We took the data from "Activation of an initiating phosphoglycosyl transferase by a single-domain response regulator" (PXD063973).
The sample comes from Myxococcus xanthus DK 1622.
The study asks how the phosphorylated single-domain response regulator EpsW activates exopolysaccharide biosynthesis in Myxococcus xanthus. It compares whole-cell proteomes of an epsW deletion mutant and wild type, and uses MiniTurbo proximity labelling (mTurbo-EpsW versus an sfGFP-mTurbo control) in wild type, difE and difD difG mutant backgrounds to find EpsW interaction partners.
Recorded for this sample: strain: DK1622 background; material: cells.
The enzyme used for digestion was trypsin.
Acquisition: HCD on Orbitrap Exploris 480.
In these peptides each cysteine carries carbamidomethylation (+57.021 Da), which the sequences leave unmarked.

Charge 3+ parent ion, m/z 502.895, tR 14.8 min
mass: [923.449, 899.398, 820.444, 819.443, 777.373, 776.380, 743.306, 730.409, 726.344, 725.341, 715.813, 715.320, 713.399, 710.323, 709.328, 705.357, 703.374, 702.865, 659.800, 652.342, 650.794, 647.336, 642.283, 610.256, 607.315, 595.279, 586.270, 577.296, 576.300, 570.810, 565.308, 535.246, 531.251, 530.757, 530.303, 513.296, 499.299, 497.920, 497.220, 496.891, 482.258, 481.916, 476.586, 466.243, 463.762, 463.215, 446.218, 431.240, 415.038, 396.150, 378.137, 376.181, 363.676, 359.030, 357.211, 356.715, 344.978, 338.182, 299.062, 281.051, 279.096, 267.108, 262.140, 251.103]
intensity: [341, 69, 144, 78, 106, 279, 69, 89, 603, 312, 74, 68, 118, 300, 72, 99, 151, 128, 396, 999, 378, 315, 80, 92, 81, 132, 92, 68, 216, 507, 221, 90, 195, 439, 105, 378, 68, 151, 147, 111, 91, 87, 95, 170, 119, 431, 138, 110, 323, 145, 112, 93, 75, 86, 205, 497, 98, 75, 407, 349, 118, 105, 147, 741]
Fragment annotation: 262.140: y2 +DK; 376.181: y3 +N; 463.215: y4 +S; 576.300: y5 +L; 647.336: y6 +A; 776.380: y7 +E; 923.449: y8 +F; 530.757: y9++ +H; 595.279: y10++ +E; 659.800: y11++ +E; 710.323: y12++ +T; 586.270: y10-H2O++; 650.794: y11-H2O++; 496.891: p-H2O+++; 497.220: p-NH3+++; 396.150: EEH internal
Best candidate: STEEHFEALSNDK - high, 99%
Mods: none
Calculated monoisotopic mass: 1505.6634 Da
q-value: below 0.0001
Taxon: Myxococcus xanthus
Precursor neutral mass: 1505.663 Da
Residues the ladder does not order: D12-K13